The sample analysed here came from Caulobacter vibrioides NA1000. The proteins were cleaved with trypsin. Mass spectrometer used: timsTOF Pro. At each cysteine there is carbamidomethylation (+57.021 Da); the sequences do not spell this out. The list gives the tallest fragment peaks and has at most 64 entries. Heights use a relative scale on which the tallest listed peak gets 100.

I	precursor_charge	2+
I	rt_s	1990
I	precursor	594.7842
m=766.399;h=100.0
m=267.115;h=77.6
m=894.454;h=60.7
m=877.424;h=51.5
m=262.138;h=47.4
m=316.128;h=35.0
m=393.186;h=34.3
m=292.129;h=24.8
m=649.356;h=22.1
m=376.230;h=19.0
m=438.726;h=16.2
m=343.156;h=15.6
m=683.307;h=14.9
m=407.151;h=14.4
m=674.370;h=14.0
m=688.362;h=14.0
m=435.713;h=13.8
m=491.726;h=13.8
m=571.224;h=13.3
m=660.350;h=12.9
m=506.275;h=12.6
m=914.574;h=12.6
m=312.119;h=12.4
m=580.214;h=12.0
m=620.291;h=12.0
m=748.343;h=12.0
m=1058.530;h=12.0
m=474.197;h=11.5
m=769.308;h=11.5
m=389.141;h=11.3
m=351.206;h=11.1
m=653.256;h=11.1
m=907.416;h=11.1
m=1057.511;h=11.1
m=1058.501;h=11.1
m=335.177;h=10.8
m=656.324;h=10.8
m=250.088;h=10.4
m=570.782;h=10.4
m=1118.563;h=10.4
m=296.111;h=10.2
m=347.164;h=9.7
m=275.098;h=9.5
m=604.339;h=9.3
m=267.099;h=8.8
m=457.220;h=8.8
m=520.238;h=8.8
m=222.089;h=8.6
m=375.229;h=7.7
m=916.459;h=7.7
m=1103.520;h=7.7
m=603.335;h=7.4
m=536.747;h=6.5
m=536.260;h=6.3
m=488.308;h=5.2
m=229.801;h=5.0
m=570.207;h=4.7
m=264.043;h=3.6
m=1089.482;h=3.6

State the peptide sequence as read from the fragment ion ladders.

A neutral mass of 1187.554 Da follows from the precursor at m/z 594.7842 with charge 2+.

y series, C-terminal end first, starting from the mass of water plus a proton (19.018):
y2 262.138: +243.120 = a mass that would fit D + K, or G + W, or R + S
y3 375.229: +113.091 = L/I
y4 488.308: +113.079 = L/I
y5 603.335: +115.027 = D
y6 766.399: +163.064 = Y
y7 894.454: +128.055 = Q
y8 1057.511: +163.057 = Y
Whole peptide (MH+) minus the last y ion: 131.05 = M

So far the sequence reads MYQYDLL<243.120>, with masses in place of the unread parts. Leu and Ile weigh the same, so both are written L.

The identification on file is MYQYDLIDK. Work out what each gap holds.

Gap 243.120 -> DK (243.122)
Peptide mass: 1187.553 Da (calculated).

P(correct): 0.99
Peaks accounted for:
262.138	y(2)
267.115	a(2)
375.229	y(3)
438.726	y(7)-H2O²⁺
488.308	y(4)
520.238	int QYDL
603.335	y(5)
766.399	y(6)
877.424	y(7)-NH3
894.454	y(7)
1057.511	y(8)